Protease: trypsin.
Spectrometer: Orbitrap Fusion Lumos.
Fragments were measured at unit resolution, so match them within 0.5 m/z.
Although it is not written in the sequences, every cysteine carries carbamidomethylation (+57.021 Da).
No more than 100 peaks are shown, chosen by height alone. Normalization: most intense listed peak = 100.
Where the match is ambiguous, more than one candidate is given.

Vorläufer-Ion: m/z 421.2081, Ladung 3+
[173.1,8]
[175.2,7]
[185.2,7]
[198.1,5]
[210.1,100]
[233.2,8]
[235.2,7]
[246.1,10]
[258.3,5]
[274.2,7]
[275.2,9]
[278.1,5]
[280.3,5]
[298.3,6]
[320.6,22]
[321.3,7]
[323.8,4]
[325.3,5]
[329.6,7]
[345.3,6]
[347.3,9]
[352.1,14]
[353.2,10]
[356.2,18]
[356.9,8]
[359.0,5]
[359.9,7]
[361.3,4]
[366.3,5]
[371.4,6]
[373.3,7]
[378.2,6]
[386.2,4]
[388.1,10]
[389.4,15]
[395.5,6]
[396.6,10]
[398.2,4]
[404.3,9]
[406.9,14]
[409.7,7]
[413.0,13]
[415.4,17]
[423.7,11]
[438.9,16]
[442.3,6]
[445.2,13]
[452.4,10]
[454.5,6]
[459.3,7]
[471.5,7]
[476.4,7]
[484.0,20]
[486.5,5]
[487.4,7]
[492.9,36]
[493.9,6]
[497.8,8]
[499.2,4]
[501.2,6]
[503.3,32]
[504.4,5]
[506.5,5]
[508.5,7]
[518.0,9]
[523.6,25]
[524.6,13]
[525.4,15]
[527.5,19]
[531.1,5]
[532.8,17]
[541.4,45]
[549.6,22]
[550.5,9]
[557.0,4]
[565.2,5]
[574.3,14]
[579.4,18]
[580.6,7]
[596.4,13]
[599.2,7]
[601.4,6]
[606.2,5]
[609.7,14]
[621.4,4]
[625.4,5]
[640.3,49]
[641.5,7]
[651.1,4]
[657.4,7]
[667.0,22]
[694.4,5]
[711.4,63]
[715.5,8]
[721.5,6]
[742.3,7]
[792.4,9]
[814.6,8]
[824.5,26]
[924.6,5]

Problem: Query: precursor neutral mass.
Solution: 1260.602 Da, which is the difference m/z − 1.00728 multiplied by 3.

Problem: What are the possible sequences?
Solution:
  YNCLAHNTIR [very high]

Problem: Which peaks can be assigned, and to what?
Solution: 711.4: y6, 640.3: y5, 492.9: y8++, 503.3: y4, 824.5: y7, 549.6: y9++, 320.6: y5++, 356.2: y6++, 415.4: precursor-H2O+++, 413.0: y7++, 347.3: y6-H2O++, 641.5: y5 isotope, 175.2: y1, 278.1: b2, 504.4: y4 isotope

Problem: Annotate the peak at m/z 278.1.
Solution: The peak at m/z 278.1 belongs to b2, i.e. the first 2 residues (YN), charge 1+.